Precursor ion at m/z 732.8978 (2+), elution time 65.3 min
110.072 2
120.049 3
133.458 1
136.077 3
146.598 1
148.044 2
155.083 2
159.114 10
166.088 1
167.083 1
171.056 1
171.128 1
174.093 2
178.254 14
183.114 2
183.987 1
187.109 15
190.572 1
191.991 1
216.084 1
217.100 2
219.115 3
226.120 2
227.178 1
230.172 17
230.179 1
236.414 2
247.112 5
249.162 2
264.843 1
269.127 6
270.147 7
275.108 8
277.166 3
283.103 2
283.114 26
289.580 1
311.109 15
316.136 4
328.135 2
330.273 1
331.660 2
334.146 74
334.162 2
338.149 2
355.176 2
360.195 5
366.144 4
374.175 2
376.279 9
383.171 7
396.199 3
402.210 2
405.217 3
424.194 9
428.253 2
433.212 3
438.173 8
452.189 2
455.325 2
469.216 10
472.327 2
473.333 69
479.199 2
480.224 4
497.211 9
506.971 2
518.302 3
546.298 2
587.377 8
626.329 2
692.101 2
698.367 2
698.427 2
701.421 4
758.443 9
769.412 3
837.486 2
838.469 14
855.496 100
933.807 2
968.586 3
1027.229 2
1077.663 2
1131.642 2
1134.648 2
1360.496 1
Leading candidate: SVM[+15.9949]YIPGNNPK[+229.1629]
Confidence in the match: 0.99
Matched intensity: 77%; Bonds covered: 9 of 10; Protein match: Citryl-CoA lyase (Dhaf_3086, B8G048); Protein positions: 6-16; Precursor neutral mass: 1463.781 Da
Explained peaks:
136.077 Y immonium
155.083 int. PG
159.114 a2
187.109 b2
230.172 tag ion
247.112 int. VM[+15.9949]
269.127 int. PGN
270.147 b3-CH4SO
283.114 int. M[+15.9949]Y-CO
311.109 int. M[+15.9949]Y
316.136 b3-H2O
334.146 b3
376.279 y1
383.171 int. PGNN
424.194 int. M[+15.9949]YI
428.253 y6 2+
433.212 b4-CH4SO
455.325 y2-H2O
469.216 a4
473.333 y2
479.199 b4-H2O
480.224 int. PGNNP
497.211 b4
546.298 b5-CH4SO
587.377 y3
701.421 y4
758.443 y5
838.469 y6-NH3
855.496 y6
968.586 y7
1131.642 y8

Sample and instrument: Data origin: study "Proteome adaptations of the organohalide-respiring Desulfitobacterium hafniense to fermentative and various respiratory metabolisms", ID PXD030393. Species sampled: Desulfitobacterium hafniense DCB-2. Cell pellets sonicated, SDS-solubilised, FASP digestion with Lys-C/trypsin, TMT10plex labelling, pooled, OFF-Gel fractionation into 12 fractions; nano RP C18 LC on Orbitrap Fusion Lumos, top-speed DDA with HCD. Conditions of this sample: strain: DCB-2; material: cells; extract: OFF-Gel peptide fraction; fraction: 10. The digestion used trypsin. How were the spectra acquired? On Orbitrap Fusion Lumos, using HCD.